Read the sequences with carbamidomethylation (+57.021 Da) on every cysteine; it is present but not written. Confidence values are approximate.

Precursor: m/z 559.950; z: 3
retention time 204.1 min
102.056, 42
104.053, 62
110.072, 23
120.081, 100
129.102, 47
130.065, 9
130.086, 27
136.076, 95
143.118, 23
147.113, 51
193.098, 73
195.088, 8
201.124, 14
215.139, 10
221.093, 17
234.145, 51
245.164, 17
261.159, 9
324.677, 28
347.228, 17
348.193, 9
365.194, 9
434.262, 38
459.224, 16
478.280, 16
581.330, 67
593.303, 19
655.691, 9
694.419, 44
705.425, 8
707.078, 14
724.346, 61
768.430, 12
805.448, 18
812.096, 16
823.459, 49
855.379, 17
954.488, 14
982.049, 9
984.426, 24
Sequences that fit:
* GLGHIN[Deamidated]MMELFSISK (prob. 0.99)
Calculated monoisotopic mass: 1676.8266 Da | From protein: Phosphoenolpyruvate carboxykinase, cytosolic [GTP] (PCK1, P35558) | Measured neutral mass: 1676.828 Da | Order not shown by the fragments: G1-H4
Peak labels:
102.06 → immonium E
104.05 → immonium M
110.07 → immonium H
120.08 → immonium F
129.10 → y1-H2O
130.09 → y1-NH3
143.12 → a2
147.11 → y1
195.09 → internal GH
201.12 → internal SI
234.15 → y2
261.16 → internal LF
347.23 → y3
348.19 → internal LFS
365.19 → b4
434.26 → y4
478.28 → b5
581.33 → y5
593.30 → b6
694.42 → y6
724.35 → b7
805.45 → y7-H2O
823.46 → y7
855.38 → b8
954.49 → y8
984.43 → b9

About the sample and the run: Sample: Homo sapiens. Sample conditions: method: Q Exactive, LC-MS/MS. Digestion enzyme: trypsin. Fragmentation | HCD.